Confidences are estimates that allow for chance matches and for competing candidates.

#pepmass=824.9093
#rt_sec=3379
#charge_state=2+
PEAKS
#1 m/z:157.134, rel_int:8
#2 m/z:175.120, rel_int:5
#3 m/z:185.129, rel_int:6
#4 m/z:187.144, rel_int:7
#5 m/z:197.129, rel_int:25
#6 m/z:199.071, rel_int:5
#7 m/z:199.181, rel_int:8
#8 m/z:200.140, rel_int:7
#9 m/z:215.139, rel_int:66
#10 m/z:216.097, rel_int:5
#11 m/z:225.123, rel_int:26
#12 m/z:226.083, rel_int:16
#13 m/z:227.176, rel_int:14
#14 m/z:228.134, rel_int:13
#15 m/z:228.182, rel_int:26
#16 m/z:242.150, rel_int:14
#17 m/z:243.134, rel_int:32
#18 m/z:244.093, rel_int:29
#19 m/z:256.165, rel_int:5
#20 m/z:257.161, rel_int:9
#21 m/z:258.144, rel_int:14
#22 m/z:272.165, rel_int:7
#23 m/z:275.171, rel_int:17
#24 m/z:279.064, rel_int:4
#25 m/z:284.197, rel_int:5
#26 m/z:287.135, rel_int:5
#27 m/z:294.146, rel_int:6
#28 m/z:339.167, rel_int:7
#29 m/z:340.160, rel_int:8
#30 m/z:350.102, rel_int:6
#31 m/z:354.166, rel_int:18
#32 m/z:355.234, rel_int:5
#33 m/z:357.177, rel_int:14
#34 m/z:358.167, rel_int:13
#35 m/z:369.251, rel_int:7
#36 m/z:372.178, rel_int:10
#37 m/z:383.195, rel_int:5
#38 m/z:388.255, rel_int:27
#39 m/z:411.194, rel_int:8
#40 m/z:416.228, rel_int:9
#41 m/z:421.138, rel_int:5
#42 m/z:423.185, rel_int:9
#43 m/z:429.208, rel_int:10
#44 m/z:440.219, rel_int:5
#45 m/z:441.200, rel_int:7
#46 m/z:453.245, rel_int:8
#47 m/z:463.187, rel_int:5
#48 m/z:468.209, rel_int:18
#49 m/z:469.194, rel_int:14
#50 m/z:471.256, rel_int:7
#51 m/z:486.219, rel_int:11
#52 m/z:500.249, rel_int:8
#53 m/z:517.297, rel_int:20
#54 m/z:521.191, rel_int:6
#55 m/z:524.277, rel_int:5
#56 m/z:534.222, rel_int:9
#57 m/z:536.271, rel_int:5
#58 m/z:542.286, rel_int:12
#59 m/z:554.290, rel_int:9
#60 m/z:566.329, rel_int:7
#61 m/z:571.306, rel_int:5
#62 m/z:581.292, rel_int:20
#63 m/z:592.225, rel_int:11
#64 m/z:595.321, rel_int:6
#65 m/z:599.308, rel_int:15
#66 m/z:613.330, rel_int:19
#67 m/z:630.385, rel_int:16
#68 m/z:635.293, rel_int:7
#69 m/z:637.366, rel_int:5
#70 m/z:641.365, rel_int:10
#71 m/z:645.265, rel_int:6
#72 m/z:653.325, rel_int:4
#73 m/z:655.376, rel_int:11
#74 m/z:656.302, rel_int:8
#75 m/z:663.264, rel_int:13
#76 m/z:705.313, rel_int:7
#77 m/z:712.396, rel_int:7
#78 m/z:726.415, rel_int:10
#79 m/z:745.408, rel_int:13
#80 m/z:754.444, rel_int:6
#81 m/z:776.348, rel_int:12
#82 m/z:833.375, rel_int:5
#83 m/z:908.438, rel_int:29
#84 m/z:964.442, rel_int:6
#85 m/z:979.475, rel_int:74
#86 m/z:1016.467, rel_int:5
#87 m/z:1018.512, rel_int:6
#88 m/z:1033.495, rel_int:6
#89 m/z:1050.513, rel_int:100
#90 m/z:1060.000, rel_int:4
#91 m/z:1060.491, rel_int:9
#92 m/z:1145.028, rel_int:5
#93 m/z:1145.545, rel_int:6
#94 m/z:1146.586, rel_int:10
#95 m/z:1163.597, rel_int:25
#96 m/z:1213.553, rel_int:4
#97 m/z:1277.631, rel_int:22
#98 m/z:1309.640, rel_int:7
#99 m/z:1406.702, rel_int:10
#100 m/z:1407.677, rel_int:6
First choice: ELENLAAM(diox)DLELQK (90%)
Modified residues: dioxidation on M8; Formula: C69H117N17O27S; Precursor error: +0.9 ppm; Intensity explained: 61%; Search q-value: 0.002; From protein: Secretogranin-1 (CHGB, P05060); Residues: 655-668; Residues the ladder does not order: E1-L2, Q13-K14
Explained peaks:
internal LA-28: 157.134
internal LA: 185.129
internal NL-28: 200.140
a2: 215.139
internal EN-28: 216.097
b2-18: 225.123
internal EN-18: 226.083
internal NL: 228.134
internal LQ: 242.150
b2: 243.134
internal EN: 244.093
internal LAA: 256.165
y2-18: 257.161
y2-17: 258.144
y2: 275.171
internal M(diox)D: 279.064
internal LEN-18: 339.167
internal AM(diox)D: 350.102
b3-18: 354.166
internal LEN: 357.177
b3: 372.178
y3: 388.255
internal AAM(diox)D: 421.138
internal AM(diox)DL: 463.187
b4-18: 468.209
b4-17: 469.194
b4: 486.219
y4: 517.297
internal M(diox)DLE: 521.191
a5: 571.306
b5-18: 581.292
b5: 599.308
y5: 630.385
y6: 745.408
y7: 908.438
y8: 979.475
y9-17: 1033.495
y9: 1050.513
y10: 1163.597
y11: 1277.631

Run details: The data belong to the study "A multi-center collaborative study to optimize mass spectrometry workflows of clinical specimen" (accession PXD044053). The sample was prepared from Homo sapiens. Digestion of the proteins employed trypsin. Fragmentation technique: HCD.